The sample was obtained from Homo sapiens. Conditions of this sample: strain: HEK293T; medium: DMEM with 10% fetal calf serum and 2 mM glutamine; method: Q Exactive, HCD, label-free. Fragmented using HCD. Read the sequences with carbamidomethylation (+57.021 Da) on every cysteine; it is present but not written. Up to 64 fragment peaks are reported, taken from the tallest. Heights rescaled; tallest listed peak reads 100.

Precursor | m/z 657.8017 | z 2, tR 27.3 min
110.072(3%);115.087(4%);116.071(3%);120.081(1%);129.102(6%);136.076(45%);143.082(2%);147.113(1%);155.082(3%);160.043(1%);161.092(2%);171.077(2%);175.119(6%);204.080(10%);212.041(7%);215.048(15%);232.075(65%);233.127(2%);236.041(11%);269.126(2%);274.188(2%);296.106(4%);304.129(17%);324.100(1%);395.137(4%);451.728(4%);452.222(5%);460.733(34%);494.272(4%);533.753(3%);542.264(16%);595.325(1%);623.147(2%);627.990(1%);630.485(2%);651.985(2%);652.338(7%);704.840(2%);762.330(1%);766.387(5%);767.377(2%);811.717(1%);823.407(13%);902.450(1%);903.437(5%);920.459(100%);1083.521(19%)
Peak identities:
m/z 136.076: Imm-Y
m/z 155.082: int(PG)
m/z 175.119: y1
m/z 204.080: a2
m/z 232.075: b2
m/z 269.126: int(PGN)
m/z 274.188: y2
m/z 296.106: int(CY-28)
m/z 324.100: int(CY)
m/z 395.137: b3
m/z 451.728: y9-18^2
m/z 452.222: y9-17^2
m/z 460.733: y9^2
m/z 494.272: y4
m/z 533.753: y10-17^2
m/z 542.264: y10^2
m/z 595.325: y5
m/z 652.338: y6
m/z 766.387: y7
m/z 823.407: y8
m/z 902.450: y9-18
m/z 903.437: y9-17
m/z 920.459: y9
m/z 1083.521: y10
ID: ACYPGNGTGYVR [99%]
Formula: C56H83N17O18S | Theoretical neutral mass: 1313.5823 Da | Error: +5.0 ppm | Explained intensity: 80% | Bond coverage: 9 of 11 | Order not fixed by the main ion series: A1-C2, G9-Y10